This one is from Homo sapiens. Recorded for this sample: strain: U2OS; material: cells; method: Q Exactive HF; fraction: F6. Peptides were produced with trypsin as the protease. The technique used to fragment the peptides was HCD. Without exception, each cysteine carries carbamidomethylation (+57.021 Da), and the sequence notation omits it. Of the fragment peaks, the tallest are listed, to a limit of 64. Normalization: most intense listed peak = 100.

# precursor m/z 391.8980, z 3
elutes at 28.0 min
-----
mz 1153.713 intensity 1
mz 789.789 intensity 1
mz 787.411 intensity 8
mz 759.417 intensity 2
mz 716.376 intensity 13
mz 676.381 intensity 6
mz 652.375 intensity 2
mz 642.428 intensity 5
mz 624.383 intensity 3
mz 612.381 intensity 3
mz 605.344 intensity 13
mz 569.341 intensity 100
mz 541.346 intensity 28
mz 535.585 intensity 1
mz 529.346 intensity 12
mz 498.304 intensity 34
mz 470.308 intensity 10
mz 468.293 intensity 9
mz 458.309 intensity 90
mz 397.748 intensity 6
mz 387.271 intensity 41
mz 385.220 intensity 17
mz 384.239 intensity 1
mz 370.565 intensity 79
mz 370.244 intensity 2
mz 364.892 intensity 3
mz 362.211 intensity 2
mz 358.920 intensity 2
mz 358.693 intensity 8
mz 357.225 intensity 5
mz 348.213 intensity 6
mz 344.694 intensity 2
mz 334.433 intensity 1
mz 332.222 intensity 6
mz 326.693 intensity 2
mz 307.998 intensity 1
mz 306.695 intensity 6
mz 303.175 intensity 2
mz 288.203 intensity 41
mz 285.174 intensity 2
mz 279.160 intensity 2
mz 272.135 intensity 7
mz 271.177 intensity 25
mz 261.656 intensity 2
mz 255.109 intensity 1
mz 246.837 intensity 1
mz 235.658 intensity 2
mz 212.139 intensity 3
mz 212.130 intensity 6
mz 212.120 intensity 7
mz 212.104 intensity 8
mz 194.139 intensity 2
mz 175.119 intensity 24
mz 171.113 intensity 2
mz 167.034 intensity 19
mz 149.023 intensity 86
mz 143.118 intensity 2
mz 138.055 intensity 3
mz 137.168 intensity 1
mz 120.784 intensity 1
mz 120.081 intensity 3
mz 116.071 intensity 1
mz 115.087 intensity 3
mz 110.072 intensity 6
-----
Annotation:
569.341 → b_5
458.309 → y_4
370.565 → precursor-64(3+)
288.203 → y_2
387.271 → y_3
498.304 → b_4
541.346 → a_5
271.177 → y_2-17
175.119 → y_1
385.220 → b_3
716.376 → b_6
605.344 → y_5
470.308 → a_4
787.411 → b_7
358.693 → b_6(2+)
272.135 → b_2
676.381 → y_6
357.225 → a_3
612.381 → y_6-64
285.174 → b_5(2+)
143.118 → internal AV-28
370.244 → y_3-17
759.417 → a_7
652.375 → b_6-64
303.175 → y_5(2+)
194.139 → y_3(2+)
171.113 → internal AV
255.109 → b_2-17
Interpretation: DRLLAM[Oxidation]AVIR
Posterior probability: 99%
Formula: C50H92N16O14S
Precursor error: +1.9 ppm
Share of listed intensity explained: 72%
Source protein: THAP domain-containing protein 11 (THAP11, Q96EK4)
Position in protein: 300-309
Protein's organism: Homo sapiens
Precursor neutral mass: 1172.672 Da
Order taken from the database: D1-R2